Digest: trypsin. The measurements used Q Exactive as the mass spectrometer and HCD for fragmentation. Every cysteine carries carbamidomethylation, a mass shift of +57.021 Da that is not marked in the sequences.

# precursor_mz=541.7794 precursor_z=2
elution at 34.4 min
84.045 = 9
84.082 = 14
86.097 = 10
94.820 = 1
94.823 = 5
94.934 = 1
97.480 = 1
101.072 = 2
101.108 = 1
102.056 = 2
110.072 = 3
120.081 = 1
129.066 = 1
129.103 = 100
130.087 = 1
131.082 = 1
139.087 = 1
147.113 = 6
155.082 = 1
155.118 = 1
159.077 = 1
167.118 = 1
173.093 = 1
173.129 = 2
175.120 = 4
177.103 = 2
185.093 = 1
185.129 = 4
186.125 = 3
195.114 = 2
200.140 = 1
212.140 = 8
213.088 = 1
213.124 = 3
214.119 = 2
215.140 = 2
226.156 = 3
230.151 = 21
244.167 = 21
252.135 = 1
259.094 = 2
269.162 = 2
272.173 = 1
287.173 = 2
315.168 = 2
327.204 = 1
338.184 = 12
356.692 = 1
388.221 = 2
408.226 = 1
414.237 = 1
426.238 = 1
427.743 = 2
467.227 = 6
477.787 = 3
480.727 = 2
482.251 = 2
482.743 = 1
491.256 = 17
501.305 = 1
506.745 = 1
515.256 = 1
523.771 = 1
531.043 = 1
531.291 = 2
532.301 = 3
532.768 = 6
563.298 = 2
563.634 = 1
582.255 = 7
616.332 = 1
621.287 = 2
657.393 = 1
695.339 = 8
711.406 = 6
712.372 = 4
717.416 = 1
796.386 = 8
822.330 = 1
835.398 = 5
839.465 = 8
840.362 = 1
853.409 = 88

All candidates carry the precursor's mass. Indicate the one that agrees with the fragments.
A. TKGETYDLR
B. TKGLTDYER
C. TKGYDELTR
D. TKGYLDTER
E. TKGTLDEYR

E, namely TKGTLDEYR. Tally of matched b and y ions: 6 for A, 10 for B, 6 for C, 6 for D and 13 for E.

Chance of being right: 99%
Peak identities:
84.045	Imm-E-H2O
84.082	Imm-K-NH3
86.097	Imm-L/I
101.108	Imm-K
102.056	Imm-E
131.082	internal GT-CO
159.077	internal GT
175.120	y1
186.125	internal KG
212.140	b2-H2O
213.124	b2-NH3
215.140	internal TL
230.151	b2
269.162	b3-H2O
287.173	b3
338.184	y2
388.221	b4
467.227	y3
482.251	y8-H2O++
482.743	y8-NH3++
491.256	y8++
501.305	b5
582.255	y4
616.332	b6
695.339	y5
796.386	y6
835.398	y7-H2O
853.409	y7